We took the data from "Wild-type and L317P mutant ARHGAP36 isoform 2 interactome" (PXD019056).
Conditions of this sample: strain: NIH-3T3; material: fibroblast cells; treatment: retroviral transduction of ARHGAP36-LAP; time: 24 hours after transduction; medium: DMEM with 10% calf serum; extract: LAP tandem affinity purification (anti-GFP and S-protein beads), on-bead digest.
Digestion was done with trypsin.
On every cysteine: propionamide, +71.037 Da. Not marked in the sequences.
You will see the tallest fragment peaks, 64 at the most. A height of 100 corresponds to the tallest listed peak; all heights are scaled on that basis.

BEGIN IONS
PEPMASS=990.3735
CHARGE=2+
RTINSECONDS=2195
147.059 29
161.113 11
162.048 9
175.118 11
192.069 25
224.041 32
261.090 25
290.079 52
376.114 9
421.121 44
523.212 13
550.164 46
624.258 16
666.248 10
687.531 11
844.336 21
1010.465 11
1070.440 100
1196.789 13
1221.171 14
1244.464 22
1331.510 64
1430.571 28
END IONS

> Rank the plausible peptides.
CDMEVSCPEGYTCCR
P(correct): 99%
Other contenders: n/a

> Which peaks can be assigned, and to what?
  147.059 a1
  175.118 y1
  261.090 internal ME
  290.079 b2
  376.114 internal DME
  421.121 b3
  523.212 y3
  550.164 b4
  624.258 y4
  844.336 y6
  1070.440 y8
  1244.464 y9
  1331.510 y10
  1430.571 y11

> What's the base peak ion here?
The peak at m/z 1070.440 is y8: the last 8 residues (PEGYTCCR), charge 1+.

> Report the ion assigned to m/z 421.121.
m/z 421.121 represents b3, namely the first 3 residues (CDM), charge 1+.